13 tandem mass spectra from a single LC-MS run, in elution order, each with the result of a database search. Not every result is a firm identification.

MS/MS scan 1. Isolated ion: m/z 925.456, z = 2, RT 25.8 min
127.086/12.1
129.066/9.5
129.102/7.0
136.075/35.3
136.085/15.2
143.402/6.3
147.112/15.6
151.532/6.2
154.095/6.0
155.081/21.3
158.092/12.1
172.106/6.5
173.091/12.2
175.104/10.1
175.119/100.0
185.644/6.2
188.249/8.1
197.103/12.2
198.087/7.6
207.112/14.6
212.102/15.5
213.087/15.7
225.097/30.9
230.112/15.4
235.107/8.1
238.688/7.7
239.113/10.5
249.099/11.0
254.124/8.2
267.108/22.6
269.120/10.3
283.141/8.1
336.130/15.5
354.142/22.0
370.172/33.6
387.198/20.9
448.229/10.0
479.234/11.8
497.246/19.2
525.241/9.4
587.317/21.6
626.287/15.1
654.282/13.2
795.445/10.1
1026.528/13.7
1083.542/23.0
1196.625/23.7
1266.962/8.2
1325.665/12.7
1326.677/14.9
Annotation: 175.12 y1 +R | 387.20 y3 +PD | 587.32 y5 +SL | 1026.53 y9 | 1083.54 y10 +G | 1196.63 y11 +L | 1325.67 y12 +E | 173.09 b2 +AT | 525.24 b5 +QSH | 654.28 b6 +E | 158.09 y1-NH3 | 155.08 b2-H2O | 283.14 b3-H2O | 370.17 b4-H2O | 497.25 a5 | 626.29 a6 | 197.10 int SH-CO | 212.10 int PN | 213.09 int PD | 225.10 int SH | 230.11 int TQ | 239.11 int HE-CO | 249.10 int HE-H2O | 267.11 int HE | 336.13 int SHE-H2O | 354.14 int SHE | 1326.68 y12 isotope
Ranking:
#1 ATQSHELGPNVQ(deam)SLPDR | possible
#2 ATQSHELGPN(deam)VQSLPDR | possible

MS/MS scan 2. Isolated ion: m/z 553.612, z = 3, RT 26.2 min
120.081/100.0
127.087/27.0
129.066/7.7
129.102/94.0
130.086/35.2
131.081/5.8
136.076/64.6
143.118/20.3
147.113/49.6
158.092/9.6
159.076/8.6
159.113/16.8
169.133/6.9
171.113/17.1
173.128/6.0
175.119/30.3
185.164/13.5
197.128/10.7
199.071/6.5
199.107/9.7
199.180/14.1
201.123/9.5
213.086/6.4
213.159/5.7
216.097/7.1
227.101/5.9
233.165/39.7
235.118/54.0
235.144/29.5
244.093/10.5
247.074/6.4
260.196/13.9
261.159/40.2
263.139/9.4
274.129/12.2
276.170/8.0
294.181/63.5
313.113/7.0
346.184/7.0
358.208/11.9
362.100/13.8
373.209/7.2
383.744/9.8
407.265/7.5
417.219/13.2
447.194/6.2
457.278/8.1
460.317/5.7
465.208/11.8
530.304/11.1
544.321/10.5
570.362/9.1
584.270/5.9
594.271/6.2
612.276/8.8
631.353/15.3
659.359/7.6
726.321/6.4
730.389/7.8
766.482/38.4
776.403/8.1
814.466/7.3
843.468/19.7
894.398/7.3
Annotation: 147.11 y1 +K | 260.20 y2 +L | 235.12 b2 +HP | 465.21 b4 +TE | 612.28 b5 +F | 726.32 b6 +N | 129.10 y1-H2O | 130.09 y1-NH3 | 447.19 b4-H2O | 594.27 b5-H2O | 120.08 imm. F
Ranking:
#1 HPTEFNAGTNESILK at M+1 | confident
Formula: C72H112N20O25
Share of listed intensity explained: 33%

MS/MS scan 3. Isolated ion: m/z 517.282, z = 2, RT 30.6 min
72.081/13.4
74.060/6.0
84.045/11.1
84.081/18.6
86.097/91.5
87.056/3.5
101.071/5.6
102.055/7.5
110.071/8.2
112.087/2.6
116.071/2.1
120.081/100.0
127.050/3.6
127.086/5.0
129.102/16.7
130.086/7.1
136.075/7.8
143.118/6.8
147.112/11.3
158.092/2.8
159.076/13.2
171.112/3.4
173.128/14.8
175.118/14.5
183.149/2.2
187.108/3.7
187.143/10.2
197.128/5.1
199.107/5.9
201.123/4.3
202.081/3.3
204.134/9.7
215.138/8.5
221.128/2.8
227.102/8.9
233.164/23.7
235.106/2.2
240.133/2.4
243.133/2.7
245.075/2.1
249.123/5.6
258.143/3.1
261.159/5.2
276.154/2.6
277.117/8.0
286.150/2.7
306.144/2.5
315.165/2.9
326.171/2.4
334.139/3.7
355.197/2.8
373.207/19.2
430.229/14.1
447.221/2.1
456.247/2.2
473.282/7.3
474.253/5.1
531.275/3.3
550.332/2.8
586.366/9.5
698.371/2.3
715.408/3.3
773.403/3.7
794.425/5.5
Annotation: 147.11 y1 +K | 276.15 y2 +E | 373.21 y3 +P | 474.25 y4 +T | 171.11 b1 +(cam)-L | 447.22 b3 +FE | 129.10 y1-H2O | 130.09 y1-NH3 | 258.14 y2-H2O | 355.20 y3-H2O | 456.25 y4-H2O | 698.37 y6-H2O | 143.12 a1 | 187.14 int IT-CO | 197.13 int IT-H2O | 199.11 int TP | 215.14 int IT | 227.10 int PE | 243.13 int EI | 249.12 int FE-CO | 277.12 int FE | 74.06 imm. T | 84.05 imm. E-H2O | 84.08 imm. K-NH3 | 86.10 imm. L/I | 102.06 imm. E | 120.08 imm. F
Ranking:
#1 (cam)-LFEITPEK | possible
#2 LFE(cam)ITPEK | unlikely

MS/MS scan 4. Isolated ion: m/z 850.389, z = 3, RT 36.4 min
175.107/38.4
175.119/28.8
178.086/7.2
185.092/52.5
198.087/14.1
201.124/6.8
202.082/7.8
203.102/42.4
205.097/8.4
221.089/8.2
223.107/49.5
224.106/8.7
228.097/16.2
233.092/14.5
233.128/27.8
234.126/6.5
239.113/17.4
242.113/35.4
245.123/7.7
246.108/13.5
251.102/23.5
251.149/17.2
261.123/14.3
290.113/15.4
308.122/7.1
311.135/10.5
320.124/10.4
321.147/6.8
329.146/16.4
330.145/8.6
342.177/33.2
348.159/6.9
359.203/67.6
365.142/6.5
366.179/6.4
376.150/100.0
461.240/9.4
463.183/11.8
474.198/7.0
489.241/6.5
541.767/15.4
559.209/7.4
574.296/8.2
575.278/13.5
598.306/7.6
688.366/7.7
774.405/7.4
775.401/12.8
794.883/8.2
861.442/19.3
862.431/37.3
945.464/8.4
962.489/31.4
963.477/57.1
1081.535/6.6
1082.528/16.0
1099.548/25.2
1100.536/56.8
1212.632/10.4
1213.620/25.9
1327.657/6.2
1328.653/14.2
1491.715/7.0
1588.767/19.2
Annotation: 175.12 y1 +R | 359.20 y3 +PS | 575.28 y5 +SQ(deam) | 688.37 y6 +L | 775.40 y7 +S | 862.43 y8 +S | 963.48 y9 +T | 1100.54 y10 +H | 1213.62 y11 +I | 1328.65 y12 +D | 1491.72 y13 +Y | 1588.77 y14 +P | 794.88 y14^2+ | 203.10 b2 +TT | 245.12 y2-NH3 | 342.18 y3-NH3 | 945.46 y9-H2O | 1082.53 y10-H2O | 541.77 y10-H2O^2+ | 598.31 y11-H2O^2+ | 185.09 b2-H2O | 242.11 b3-H2O | 329.15 b4-H2O | 175.11 a2 | 201.12 int SL | 202.08 int GGS | 223.11 int SY-CO | 228.10 int TGS-H2O | 233.09 int SY-H2O | 233.13 int PY-CO | 239.11 int HT | 246.11 int TGS | 251.10 int SY | 251.15 int IH | 261.12 int PY | 330.15 int SPY-H2O | 348.16 int SPY | 366.18 int DIH | 376.15 int PYD | 463.18 int SPYD
Ranking:
#1 TTGSYSYGGSPYDIHTSSLSQ(deam)PSR | probable
Formula: C109H161N29O42
Share of listed intensity explained: 79%

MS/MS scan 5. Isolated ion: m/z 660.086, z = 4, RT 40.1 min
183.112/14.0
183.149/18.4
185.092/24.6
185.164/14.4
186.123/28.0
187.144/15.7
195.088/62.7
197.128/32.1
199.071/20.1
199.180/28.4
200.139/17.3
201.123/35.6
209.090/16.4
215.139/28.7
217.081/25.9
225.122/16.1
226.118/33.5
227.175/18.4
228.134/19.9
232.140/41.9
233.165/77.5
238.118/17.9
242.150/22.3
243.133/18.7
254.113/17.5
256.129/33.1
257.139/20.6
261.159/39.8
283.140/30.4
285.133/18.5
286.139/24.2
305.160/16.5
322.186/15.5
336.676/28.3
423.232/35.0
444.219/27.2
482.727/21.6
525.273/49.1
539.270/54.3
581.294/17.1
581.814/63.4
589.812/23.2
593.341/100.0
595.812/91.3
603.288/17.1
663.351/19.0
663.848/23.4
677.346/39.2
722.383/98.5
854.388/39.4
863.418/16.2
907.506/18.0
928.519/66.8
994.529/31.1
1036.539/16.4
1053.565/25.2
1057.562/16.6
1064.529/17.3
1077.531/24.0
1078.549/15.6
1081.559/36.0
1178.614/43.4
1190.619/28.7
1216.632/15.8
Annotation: 322.19 y2 +FR | 423.23 y3 +T | 593.34 y5 +GL | 722.38 y6 +E | 1064.53 y10 | 305.16 y2-NH3
Ranking:
#1 NRN(deam)GPAQM(ox)PYTVLLPTSGEGLTFR at M+1 | possible
#2 N(deam)RNGPAQM(ox)PYTVLLPTSGEGLTFR at M+1 | unlikely

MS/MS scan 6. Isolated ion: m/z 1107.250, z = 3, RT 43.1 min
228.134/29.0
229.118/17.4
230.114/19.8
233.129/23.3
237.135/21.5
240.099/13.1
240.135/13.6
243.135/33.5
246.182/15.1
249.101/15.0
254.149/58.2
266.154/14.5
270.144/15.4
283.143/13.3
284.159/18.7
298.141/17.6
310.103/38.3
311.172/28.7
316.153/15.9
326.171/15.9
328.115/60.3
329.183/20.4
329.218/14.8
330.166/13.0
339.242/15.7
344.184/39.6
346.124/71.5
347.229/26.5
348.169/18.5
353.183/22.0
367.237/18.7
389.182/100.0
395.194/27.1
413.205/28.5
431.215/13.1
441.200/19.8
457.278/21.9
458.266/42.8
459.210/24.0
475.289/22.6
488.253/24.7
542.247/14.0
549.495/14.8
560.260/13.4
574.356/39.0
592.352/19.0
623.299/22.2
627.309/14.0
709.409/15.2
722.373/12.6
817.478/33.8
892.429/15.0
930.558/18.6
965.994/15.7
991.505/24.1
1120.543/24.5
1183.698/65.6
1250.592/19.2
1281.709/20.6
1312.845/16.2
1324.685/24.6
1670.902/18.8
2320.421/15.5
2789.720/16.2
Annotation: 246.18 y2 +VK | 347.23 y3 +T | 475.29 y4 +Q | 574.36 y5 +V | 817.48 y8 +GSV | 930.56 y9 +I | 1183.70 y12 +PGV | 592.35 y12^2+ | 344.18 b3 +TIE | 560.26 b5 +TD | 329.22 y3-H2O | 457.28 y4-H2O | 458.27 y4-NH3 | 326.17 b3-H2O | 542.25 b5-H2O | 254.15 int PGV | 270.14 int PTA | 298.14 int DLS-H2O | 311.17 int VQT-H2O | 316.15 int DLS | 328.12 int ETD-H2O | 329.18 int VQT | 330.17 int TDL | 346.12 int ETD | 367.24 int PGVI | 413.21 int DLSP | 459.21 int IETD | 627.31 int PTATQQ
Ranking:
#1 TIETDLSPTATQQQHVEEKPGVIGSVVQTVK | probable
Formula: C143H239N39O51
Share of listed intensity explained: 50%

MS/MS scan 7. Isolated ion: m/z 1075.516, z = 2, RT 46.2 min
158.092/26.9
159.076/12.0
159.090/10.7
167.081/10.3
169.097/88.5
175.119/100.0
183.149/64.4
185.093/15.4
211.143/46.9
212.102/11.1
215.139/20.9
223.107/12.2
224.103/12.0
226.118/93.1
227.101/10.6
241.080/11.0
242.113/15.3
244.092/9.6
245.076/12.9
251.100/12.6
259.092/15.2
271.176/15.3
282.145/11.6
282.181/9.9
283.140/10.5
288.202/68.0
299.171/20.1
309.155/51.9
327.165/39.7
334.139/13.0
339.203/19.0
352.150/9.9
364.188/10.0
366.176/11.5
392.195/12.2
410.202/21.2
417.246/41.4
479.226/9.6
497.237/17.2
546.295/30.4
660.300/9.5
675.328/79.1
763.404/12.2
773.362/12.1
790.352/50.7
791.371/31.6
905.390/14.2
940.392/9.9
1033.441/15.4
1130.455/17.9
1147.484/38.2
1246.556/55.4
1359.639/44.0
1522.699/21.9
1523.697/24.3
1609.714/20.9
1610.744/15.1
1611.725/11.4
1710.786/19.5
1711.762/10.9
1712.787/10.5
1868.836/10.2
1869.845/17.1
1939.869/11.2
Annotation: nothing assigned
Ranking: unassigned

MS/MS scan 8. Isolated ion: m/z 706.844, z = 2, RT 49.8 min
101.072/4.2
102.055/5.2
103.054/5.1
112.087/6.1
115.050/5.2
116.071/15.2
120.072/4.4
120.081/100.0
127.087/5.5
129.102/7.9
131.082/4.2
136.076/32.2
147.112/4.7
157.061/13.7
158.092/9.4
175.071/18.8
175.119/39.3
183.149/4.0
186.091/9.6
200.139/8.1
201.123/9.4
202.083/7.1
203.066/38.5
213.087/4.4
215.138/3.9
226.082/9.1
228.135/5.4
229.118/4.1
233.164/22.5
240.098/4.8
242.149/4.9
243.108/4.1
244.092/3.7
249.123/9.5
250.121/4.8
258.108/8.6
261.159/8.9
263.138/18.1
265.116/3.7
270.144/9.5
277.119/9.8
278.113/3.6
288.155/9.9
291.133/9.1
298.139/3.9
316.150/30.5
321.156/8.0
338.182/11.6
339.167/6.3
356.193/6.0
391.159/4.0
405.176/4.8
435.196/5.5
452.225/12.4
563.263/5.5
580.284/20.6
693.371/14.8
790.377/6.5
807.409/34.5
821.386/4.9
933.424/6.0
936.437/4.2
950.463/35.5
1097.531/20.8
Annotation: 175.12 y1 +R | 338.18 y2 +Y | 452.23 y3 +N | 580.28 y4 +Q | 693.37 y5 +L | 807.41 y6 +N | 950.46 y7 +E(me) | 1097.53 y8 +F | 203.07 b2 +SD | 316.15 b3 +L | 158.09 y1-NH3 | 321.16 y2-NH3 | 435.20 y3-NH3 | 790.38 y6-NH3 | 298.14 b3-H2O | 175.07 a2 | 288.16 a3 | 200.14 int NL-CO | 201.12 int DL-CO | 228.14 int NL | 229.12 int DL | 233.16 int LF-CO | 240.10 int E(me)N-H2O | 242.15 int LQ | 243.11 int QN | 258.11 int E(me)N | 261.16 int LF | 263.14 int FE(me)-CO | 278.11 int NY | 291.13 int FE(me) | 356.19 int NLQ | 405.18 int FE(me)N | 101.07 imm. Q | 112.09 imm. R-NH3 | 120.08 imm. F | 136.08 imm. Y
Ranking:
#1 SDLFE(me)NLQNYR | probable
Formula: C62H93N17O21
Share of listed intensity explained: 76%

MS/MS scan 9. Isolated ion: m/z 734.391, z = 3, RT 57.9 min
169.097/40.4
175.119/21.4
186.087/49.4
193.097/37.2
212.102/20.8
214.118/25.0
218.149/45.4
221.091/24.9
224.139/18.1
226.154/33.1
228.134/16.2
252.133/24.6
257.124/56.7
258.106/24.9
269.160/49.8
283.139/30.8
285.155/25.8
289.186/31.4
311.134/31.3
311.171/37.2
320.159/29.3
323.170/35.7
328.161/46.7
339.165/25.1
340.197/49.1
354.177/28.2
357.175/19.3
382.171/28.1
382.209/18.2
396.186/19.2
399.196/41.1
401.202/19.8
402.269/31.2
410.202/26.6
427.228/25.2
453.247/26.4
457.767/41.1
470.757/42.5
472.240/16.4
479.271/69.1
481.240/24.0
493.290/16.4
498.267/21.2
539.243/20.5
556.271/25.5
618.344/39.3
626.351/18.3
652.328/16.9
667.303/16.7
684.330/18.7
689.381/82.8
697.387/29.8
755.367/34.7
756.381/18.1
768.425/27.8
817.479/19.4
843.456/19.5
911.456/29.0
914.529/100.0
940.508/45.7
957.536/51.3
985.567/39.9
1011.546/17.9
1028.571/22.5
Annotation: nothing assigned
Ranking: no reliable match

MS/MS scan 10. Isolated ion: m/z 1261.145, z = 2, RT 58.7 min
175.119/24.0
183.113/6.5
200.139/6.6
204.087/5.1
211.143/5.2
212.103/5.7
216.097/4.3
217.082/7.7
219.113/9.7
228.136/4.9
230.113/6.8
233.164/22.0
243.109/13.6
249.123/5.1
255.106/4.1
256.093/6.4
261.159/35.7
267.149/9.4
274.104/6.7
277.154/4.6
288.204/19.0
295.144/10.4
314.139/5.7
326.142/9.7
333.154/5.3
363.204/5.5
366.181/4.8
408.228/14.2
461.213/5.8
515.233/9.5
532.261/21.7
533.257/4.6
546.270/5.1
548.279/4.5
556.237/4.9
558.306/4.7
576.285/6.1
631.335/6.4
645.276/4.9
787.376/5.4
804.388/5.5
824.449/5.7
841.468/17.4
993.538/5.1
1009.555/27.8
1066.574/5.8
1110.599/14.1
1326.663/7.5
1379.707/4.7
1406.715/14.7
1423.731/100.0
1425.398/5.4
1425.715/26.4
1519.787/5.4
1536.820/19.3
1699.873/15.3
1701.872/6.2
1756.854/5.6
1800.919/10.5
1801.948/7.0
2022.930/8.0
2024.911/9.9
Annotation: 175.12 y1 +R | 532.26 y3 +H(cam)Y | 631.34 y4 +V | 841.47 y6 +PL | 1009.56 y8 +PA | 1110.60 y9 +T | 1326.66 y11 +SE | 1423.73 y12 +P | 1536.82 y13 +L | 1699.87 y14 +Y | 1800.92 y15 +T | 261.16 b2 +IF | 408.23 b3 +F | 515.23 y3-NH3 | 824.45 y6-NH3 | 1406.72 y12-NH3 | 1519.79 y13-NH3 | 576.29 b5-NH3 | 233.16 a2 | 211.14 int LP | 212.10 int QT-H2O | 217.08 int SE | 219.11 int FA | 230.11 int QT | 243.11 int NQ | 267.15 int FF-CO | 277.15 int YL | 295.14 int FF | 333.15 int FAN | 366.18 int FFA | 461.21 int FANQ
Ranking:
#1 IFFANQTYLPSETPAPLVH(cam)YR | likely

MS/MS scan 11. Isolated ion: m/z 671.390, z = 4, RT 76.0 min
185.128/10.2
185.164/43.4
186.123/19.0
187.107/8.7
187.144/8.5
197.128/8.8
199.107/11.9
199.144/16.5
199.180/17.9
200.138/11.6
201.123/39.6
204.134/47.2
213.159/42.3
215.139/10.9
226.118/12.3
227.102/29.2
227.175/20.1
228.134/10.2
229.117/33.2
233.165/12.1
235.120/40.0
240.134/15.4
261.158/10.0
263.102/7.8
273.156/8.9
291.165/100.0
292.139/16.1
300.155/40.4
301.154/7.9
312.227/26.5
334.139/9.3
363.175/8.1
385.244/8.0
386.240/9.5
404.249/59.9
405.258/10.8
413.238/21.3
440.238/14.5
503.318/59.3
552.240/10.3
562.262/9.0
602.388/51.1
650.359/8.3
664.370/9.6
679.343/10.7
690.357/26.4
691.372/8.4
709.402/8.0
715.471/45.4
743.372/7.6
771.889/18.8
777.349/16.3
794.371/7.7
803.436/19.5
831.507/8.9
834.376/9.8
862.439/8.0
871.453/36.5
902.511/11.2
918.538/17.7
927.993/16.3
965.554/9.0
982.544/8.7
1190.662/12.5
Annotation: 204.13 y2 +GK | 291.17 y3 +S | 404.25 y4 +L | 503.32 y5 +V | 602.39 y6 +V | 715.47 y7 +L | 965.55 b8 | 1190.66 b10 +PQ | 664.37 b11^2+ +H | 871.45 b15^2+ | 927.99 b16^2+ +L | 186.12 y2-H2O | 187.11 y2-NH3 | 273.16 y3-H2O | 386.24 y4-H2O | 240.13 b2-NH3 | 300.16 int IDA | 312.23 int LVV | 363.18 int PQH | 413.24 int ADLI | 709.40 int PHTIFL
Ranking:
#1 AK(cam)PHTIFLPQHIDADLILVVLSGK | possible
#2 AKPH(cam)TIFLPQHIDADLILVVLSGK | unlikely
#3 (cam)-AKPHTIFLPQHIDADLILVVLSGK | unlikely

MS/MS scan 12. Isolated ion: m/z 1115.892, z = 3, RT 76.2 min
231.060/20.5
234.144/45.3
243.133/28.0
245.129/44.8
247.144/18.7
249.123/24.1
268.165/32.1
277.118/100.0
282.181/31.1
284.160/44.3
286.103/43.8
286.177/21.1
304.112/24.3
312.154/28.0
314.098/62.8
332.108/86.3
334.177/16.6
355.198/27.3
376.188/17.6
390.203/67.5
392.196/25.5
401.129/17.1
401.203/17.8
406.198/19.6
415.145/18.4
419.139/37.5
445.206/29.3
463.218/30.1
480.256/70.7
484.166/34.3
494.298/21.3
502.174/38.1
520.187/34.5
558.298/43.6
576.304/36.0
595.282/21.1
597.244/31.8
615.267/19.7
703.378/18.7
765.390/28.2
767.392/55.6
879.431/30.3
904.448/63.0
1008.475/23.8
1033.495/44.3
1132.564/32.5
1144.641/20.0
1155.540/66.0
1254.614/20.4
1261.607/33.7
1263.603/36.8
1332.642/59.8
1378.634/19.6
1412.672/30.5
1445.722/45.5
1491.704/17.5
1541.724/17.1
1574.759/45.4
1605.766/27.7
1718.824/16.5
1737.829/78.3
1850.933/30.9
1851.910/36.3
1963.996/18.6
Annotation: 234.14 y2 +SK | 494.30 y4 +FL | 767.39 y7 +GSE | 904.45 y8 +H | 1033.50 y9 +E | 1132.56 y10 +V | 1261.61 y11 +E | 1332.64 y12 +A | 1445.72 y13 +L | 1574.76 y14 +E | 1737.83 y15 +Y | 1850.93 y16 +L | 1964.00 y17 +L | 304.11 b3 +STD | 419.14 b4 +D | 520.19 b5 +T | 286.10 b3-H2O | 401.13 b4-H2O | 502.17 b5-H2O | 615.27 b6-H2O | 268.17 int TLA-H2O | 286.18 int TLA | 314.10 int TDD-H2O | 332.11 int TDD | 334.18 int SVF | 376.19 int VFE | 390.20 int FEL | 401.20 int DTLA | 406.20 int LYE | 463.22 int SVFE
Ranking:
#1 STDDTLATLSVFELLYELAEVEHGSEFLSK at M+2 | confident
Formula: C150H231N33O53
Share of listed intensity explained: 52%

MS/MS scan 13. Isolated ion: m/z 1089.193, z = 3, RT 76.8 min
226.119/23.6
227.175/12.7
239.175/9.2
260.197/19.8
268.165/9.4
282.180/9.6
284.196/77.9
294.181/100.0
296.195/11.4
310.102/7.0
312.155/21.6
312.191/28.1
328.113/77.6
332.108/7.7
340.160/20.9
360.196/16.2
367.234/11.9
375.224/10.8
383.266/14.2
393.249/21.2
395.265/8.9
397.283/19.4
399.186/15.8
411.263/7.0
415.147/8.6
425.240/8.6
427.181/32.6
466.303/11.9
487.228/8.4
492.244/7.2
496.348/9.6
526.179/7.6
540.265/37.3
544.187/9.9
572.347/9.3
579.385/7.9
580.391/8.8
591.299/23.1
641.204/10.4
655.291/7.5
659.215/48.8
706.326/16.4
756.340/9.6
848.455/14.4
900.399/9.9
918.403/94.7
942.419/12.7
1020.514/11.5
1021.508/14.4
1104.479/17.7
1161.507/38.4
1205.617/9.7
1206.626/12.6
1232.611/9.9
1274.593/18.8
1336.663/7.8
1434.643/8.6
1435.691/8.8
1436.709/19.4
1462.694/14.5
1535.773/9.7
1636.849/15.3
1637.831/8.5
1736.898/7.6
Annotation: 260.20 y2 +LK | 375.22 y3 +D | 591.30 y5 +SE | 706.33 y6 +D | 918.40 y8 +PD | 1104.48 y9 +W | 1161.51 y10 +G | 1274.59 y11 +L | 328.11 b3 +DPD | 427.18 b4 +V | 540.27 b5 +L | 655.29 b6 +D | 756.34 b7 +T | 942.42 b8 +W | 900.40 y8-H2O | 310.10 b3-H2O | 399.19 a4 | 294.18 int PLT-H2O | 312.16 int PDV | 312.19 int PLT | 332.11 int DSE | 411.26 int PLTV | 415.15 int PDDS | 425.24 int PDVL | 544.19 int PDDSE | 659.22 int PDDSED
Ranking:
#1 DPDVLDTWFSSGLFPLTVLGWPDDSEDLK at M+1 | confident
Formula: C151H218N32O49
Share of listed intensity explained: 57%

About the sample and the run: Digestion: trypsin. MS2 fragmentation method: HCD.